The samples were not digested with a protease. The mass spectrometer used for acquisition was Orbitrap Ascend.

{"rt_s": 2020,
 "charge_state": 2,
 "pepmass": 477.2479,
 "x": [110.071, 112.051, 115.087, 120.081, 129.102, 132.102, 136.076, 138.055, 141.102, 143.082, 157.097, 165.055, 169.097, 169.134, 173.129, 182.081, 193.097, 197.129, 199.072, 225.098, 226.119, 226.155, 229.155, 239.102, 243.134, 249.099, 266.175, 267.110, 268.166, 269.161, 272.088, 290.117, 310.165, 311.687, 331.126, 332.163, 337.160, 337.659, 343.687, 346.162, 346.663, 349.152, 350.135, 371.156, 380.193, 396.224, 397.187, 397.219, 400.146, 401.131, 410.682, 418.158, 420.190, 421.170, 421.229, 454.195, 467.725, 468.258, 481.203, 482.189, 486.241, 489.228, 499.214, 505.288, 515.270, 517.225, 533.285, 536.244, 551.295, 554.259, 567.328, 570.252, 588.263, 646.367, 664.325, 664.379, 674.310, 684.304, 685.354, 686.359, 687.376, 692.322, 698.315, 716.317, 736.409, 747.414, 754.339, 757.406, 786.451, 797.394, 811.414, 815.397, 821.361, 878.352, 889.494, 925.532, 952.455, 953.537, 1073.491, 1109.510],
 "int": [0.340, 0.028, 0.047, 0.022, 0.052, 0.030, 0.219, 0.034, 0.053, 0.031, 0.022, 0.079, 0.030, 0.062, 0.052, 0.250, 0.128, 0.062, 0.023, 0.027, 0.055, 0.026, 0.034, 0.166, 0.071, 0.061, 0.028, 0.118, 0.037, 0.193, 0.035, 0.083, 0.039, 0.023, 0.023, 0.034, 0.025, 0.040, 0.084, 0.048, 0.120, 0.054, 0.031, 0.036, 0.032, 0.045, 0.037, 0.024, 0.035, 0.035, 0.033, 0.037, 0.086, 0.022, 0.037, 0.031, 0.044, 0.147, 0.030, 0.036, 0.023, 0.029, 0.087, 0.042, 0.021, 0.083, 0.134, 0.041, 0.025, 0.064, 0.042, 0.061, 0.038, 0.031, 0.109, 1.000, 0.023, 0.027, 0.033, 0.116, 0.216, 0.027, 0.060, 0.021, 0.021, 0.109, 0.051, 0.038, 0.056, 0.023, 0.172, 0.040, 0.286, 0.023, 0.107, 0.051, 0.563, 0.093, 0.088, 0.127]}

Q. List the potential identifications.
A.
1. AAM(+15.99)PVAQHL, probability 99%

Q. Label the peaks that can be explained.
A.
- 664.379: y6
- 110.071: H immonium
- 269.161: y2
- 811.414: y7
- 468.258: y4
- 533.285: int(PVAQH)
- 747.414: y7-CH4SO
- 290.117: b3
- 226.119: y4-NH3++
- 115.087: a2
- 396.224: int(PVAQ)
- 567.328: y5
- 268.166: int(PVA)
- 380.193: y3-NH3
- 143.082: b2
- 132.102: y1
- 337.160: int(AQH)
- 397.219: y3
- 486.241: b5

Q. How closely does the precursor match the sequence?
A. The calculated m/z comes out at 477.2473, for an error of +1.3 ppm.